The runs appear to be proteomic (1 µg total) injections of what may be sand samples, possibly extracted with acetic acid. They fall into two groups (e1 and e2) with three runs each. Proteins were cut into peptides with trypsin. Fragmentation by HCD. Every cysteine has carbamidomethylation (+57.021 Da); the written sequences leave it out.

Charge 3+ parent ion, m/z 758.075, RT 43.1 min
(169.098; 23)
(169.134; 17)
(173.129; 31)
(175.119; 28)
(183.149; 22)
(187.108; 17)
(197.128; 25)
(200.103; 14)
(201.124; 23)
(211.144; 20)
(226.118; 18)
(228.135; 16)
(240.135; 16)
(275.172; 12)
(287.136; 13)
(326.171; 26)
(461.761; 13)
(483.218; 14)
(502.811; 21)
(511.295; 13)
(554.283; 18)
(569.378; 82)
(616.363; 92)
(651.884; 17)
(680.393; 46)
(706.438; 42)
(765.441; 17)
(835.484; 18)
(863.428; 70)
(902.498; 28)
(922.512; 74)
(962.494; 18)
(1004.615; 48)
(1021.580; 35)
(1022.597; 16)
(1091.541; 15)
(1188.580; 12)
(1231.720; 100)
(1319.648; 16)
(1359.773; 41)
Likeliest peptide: VSAQNENGIGAPLVSEHPIIAR - almost certain
Modified residues: none
Theoretical neutral mass: 2271.1971 Da
Share of listed intensity explained: 67%
Neutral mass: 2271.203 Da
Order taken from the database: V1-S2, A3-N7, G8-I9, P12-L13, P18-A21
Peak labels: y1 at 175.12, y5 at 569.38, y6 at 706.44, y7 at 835.48, y8 at 922.51, y8^2+ at 461.76, y9 at 1021.58, y9^2+ at 511.30, y11 at 1231.72, y11^2+ at 616.36, y12^2+ at 651.88, y13 at 1359.77, y13^2+ at 680.39, y15^2+ at 765.44, b2 at 187.11, b2-H2O at 169.10, b3-H2O at 240.14, b5-NH3 at 483.22, internal-PL-CO at 183.15, internal-AQ at 200.10, internal-PL at 211.14, internal-GAP at 226.12, internal-GIG at 228.14, internal-SAQ at 287.14